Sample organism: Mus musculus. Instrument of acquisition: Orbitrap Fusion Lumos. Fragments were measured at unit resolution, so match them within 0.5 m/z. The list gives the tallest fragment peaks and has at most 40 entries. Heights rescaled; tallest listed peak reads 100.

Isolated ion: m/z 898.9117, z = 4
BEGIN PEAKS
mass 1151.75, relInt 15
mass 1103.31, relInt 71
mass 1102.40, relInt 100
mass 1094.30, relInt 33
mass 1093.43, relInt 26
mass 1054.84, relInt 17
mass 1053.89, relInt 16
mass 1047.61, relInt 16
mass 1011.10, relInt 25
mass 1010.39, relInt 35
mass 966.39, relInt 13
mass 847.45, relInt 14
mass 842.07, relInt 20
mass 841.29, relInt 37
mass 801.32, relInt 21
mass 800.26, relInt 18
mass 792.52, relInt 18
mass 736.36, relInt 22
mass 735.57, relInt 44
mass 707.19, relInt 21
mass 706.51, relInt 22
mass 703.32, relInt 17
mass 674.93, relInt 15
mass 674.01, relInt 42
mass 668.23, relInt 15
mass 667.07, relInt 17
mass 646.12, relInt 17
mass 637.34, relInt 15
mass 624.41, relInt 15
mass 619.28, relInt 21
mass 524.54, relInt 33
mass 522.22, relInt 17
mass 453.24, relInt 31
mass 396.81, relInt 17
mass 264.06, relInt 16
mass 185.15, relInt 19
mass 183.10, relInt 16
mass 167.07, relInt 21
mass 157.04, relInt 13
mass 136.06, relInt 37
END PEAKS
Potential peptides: no peptide assigned
Measured neutral mass: 3591.618 Da